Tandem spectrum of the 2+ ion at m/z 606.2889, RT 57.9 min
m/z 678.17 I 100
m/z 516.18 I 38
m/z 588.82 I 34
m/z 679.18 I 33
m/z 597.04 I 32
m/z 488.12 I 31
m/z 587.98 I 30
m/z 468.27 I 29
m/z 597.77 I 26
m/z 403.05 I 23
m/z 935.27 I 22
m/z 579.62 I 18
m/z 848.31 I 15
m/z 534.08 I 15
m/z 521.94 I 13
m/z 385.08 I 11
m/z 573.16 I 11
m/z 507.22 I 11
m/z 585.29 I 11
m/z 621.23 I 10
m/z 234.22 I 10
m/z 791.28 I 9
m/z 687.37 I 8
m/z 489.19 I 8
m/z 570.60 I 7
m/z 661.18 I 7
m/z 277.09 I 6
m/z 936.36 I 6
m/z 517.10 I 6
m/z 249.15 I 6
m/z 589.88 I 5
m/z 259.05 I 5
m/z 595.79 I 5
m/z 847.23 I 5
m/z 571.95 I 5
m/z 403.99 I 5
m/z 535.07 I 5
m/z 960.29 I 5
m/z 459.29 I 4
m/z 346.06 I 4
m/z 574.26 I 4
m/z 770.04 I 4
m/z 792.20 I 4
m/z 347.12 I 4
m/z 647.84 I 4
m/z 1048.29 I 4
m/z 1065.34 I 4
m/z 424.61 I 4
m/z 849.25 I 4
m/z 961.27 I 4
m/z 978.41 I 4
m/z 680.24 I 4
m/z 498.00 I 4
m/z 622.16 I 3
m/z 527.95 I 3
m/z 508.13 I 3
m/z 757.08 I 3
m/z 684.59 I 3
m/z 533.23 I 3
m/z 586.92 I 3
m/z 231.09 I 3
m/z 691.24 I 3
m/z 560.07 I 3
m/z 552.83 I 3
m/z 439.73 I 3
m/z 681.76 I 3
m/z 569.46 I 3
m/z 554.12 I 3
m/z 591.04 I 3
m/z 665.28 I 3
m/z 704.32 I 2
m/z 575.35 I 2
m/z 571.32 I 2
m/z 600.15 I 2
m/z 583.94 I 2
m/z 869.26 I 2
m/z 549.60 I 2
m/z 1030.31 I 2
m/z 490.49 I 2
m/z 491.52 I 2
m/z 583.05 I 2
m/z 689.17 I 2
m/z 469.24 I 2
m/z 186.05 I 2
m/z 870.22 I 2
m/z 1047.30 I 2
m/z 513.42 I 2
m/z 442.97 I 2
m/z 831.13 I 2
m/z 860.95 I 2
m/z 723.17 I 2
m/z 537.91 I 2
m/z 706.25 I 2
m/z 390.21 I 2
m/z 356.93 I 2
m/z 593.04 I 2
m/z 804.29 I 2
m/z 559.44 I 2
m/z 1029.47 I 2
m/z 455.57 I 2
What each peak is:
* 234.22 = y2 +SK
* 507.22 = y4 +C[Carbamidomethyl]L
* 621.23 = y5 +N
* 678.17 = y6 +G
* 791.28 = y7 +L
* 848.31 = y8 +G
* 935.27 = y9 +S
* 468.27 = y9++
* 277.09 = b2 +EF
* 534.08 = b5 +SGL
* 978.41 = b9
* 661.18 = y6-NH3
* 259.05 = b2-H2O
* 346.06 = b3-H2O
* 403.05 = b4-H2O
* 516.18 = b5-H2O
* 573.16 = b6-H2O
* 687.37 = b7-H2O
* 847.23 = b8-H2O
* 960.29 = b9-H2O
* 1047.30 = b10-H2O
* 1048.29 = b10-NH3
* 249.15 = a2
* 597.04 = precursor-H2O++
* 403.99 = b4-H2O iso1
* 508.13 = y4 iso1
* 517.10 = b5-H2O iso1
* 535.07 = b5 iso1
* 574.26 = b6-H2O iso1
* 622.16 = y5 iso1
* 679.18 = y6 iso1
* 792.20 = y7 iso1
* 849.25 = y8 iso1
* 936.36 = y9 iso1
Best hit: EFSGLGNC[Carbamidomethyl]LSK - 99%
Chemical formula: C51H82N14O18S | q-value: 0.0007 | Measured neutral mass: 1210.563 Da | Order taken from the database: E1-F2, C8-L9, S10-K11

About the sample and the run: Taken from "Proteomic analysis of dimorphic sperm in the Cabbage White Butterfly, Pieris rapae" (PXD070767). Sample species: Pieris rapae rapae. The sample: health: wild-caught adult male. Protease: trypsin. Acquisition details: instrument Orbitrap Fusion Lumos, fragmentation CID. Low-resolution MS/MS; allow 0.5 m/z on fragment masses.